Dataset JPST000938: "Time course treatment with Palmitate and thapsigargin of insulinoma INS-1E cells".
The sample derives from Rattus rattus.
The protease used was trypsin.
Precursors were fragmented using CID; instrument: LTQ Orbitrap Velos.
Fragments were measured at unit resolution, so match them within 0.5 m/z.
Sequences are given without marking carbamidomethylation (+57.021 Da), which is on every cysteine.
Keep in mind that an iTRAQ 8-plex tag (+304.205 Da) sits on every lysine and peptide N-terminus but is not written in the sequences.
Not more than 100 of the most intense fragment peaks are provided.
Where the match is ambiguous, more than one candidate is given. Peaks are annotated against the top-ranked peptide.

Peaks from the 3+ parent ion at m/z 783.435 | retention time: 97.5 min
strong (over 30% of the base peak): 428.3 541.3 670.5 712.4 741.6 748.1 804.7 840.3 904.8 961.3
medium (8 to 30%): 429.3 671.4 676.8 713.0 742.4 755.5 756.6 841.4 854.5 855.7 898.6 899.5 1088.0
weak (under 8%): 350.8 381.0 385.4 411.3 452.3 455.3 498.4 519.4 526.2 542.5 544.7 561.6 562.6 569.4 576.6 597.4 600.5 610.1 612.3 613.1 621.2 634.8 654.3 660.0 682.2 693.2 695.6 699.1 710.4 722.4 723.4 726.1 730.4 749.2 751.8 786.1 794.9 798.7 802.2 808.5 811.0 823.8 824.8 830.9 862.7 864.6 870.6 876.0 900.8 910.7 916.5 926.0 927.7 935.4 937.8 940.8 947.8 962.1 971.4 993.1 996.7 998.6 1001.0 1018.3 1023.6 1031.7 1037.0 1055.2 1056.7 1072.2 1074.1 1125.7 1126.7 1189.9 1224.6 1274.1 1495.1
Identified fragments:
- y4, 428.3
- y5, 541.3
- y6, 670.5
- y7, 741.6
- y8, 854.5
- y10, 996.7
- y11, 1125.7
- y14++, 726.1
- b1, 452.3
- b5, 898.6
- b9++, 676.8
- b10++, 712.4
- b11++, 748.1
- b12++, 804.7
- b13++, 840.3
- b14++, 904.8
- b15++, 961.3
- b18++, 1088.0
- y4-NH3, 411.3
- y4 isotope, 429.3
- y5 isotope, 542.5
- y6 isotope, 671.4
- y7 isotope, 742.4
- y8 isotope, 855.7
- b5 isotope, 899.5
ID: FSM[Oxidation]VLPEVEAALAEIPGVR (confidence 0.99)
Mods: oxidation on M3
Cleavages seen: 11 of 18
Neutral mass: 2347.283 Da
Order not fixed by the main ion series: S2-L5, P6-V8, P16-V18